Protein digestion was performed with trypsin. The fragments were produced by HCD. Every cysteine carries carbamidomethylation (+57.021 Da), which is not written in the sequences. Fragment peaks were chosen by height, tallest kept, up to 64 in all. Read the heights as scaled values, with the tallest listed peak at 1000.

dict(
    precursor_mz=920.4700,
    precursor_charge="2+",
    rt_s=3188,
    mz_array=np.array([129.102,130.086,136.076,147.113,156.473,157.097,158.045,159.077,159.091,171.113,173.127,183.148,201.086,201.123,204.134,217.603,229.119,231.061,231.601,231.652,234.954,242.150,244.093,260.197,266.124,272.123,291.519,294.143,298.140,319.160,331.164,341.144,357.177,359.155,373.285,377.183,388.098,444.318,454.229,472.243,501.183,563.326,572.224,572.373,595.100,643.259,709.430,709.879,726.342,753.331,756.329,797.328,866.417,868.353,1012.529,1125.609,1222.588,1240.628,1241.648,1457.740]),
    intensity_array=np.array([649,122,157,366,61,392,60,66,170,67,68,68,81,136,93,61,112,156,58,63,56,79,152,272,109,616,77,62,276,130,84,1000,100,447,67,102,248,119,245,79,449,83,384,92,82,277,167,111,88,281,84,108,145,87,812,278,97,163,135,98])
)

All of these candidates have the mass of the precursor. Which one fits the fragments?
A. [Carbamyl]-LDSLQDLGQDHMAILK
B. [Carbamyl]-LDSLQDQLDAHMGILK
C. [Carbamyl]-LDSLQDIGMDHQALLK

C, namely [Carbamyl]-LDSLQDIGMDHQALLK.

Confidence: firm
Peaks accounted for:
- y1, 147.113
- y2, 260.197
- y3, 373.285
- y4, 444.318
- y5, 572.373
- y6, 709.430
- y9, 1012.529
- y10, 1125.609
- y11, 1240.628
- b1, 157.097
- b2, 272.123
- b3, 359.155
- b4, 472.243
- y1-NH3, 130.086
- b3-H2O, 341.144
- b4-H2O, 454.229
- a1, 129.102
- a3, 331.164
- internal IG, 171.113
- internal SL-CO, 173.127
- internal SL, 201.123
- internal DI, 229.119
- internal LQ, 242.150
- internal QD, 244.093
- internal HQ, 266.124
- internal LQD, 357.177